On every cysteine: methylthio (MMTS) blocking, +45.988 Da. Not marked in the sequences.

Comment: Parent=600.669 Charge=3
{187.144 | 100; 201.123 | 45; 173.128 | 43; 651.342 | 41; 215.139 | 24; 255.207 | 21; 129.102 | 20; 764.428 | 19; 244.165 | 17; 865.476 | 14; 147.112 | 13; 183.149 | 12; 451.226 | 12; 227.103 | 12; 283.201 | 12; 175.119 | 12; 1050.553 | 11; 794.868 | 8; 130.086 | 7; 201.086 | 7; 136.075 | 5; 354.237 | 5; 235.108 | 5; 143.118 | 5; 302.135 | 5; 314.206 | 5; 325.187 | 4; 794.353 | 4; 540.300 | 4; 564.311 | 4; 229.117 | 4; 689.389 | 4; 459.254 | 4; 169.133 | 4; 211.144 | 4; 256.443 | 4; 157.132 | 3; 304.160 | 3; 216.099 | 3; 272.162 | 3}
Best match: TVLPEPINATISLFER (firm, 99%)
Calculated mass: 1798.9829 Da
Cleavages seen: 11 of 15
From protein: SED5-binding protein 2 (SFB2, P53953)
Position in protein: 731-746
Protein's organism: Saccharomyces cerevisiae
Order not fixed by the main ion series: T1-V2, P4-E5, P6-I7, N8-A9
Assigned peaks:
173.13,a2
175.12,y1
201.12,b2
304.16,y2
314.21,b3
325.19,int PIN
451.23,y3
540.30,b5
564.31,y4
651.34,y5
764.43,y6
865.48,y7
1050.55,y9

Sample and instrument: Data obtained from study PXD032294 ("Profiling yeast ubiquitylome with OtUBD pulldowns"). Derived from Saccharomyces cerevisiae. The sample: material: whole cell lysate, affinity pulldown eluate; medium: YPD; time: mid-exponential phase. The proteins were cleaved with trypsin. The peptides were measured on Q Exactive.